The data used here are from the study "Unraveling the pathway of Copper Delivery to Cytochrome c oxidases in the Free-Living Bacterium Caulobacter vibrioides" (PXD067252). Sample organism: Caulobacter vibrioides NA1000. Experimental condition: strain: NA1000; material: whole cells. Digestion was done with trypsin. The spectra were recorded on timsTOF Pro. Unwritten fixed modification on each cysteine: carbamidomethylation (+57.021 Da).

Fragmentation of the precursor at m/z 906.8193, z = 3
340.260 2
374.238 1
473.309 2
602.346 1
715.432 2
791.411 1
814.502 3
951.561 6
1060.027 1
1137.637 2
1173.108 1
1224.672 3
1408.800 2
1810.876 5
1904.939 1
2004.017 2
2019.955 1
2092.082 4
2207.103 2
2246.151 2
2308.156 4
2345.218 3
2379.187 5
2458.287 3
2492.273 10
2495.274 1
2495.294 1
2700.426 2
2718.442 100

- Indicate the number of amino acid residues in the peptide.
  The peptide is 24 residues long.

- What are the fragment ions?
  2718.442 (precursor); 2492.273 (y22); 951.561 (y8); 2379.187 (y21); 2092.082 (y18); 2308.156 (y20); 1224.672 (y10); 2458.287 (b22); 814.502 (y7); 2345.218 (b21); 473.309 (y4); 2004.017 (b18); 715.432 (y6); 2246.151 (b20); 1137.637 (y9); 340.260 (b3); 2207.103 (y19); 1408.800 (y12); 602.346 (y5); 374.238 (y3); 791.411 (b15²⁺); 1173.108 (b21²⁺); 1904.939 (b17)

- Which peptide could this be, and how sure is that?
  {"LILATDPDREGEAISWHVLEVLNK": "99%"}

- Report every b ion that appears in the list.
  b3, b15, b17, b18, b20, b21 and b22.

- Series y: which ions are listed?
  y3, y4, y5, y6, y7, y8, y9, y10, y12, y18, y19, y20, y21 and y22.